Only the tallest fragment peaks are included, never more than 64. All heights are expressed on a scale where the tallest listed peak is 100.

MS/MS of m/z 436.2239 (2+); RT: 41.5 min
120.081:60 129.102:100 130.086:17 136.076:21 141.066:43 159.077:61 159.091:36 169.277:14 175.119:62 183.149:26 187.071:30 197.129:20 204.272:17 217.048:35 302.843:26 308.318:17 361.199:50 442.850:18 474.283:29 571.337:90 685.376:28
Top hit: GENPLWR
Confidence in the match: 99%
Molecular formula: C39H58N12O11; Monoisotopic mass: 870.4348 Da; Error: -1.8 ppm; Explained intensity: 48%; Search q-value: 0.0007; Observed mass: 870.433 Da; Order taken from the database: G1-E2
Peaks accounted for: 159.077 a2, 159.091 W immonium, 175.119 y1, 187.071 b2, 361.199 y2, 474.283 y3, 571.337 y4, 685.376 y5

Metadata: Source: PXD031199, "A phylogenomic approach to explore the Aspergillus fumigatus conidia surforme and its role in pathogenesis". Experimental condition: material: conidial surface peptides (trypsin shaving); medium: potato dextrose agar. The peptides result from digestion with trypsin. The experiment used Q Exactive HF as its mass spectrometer.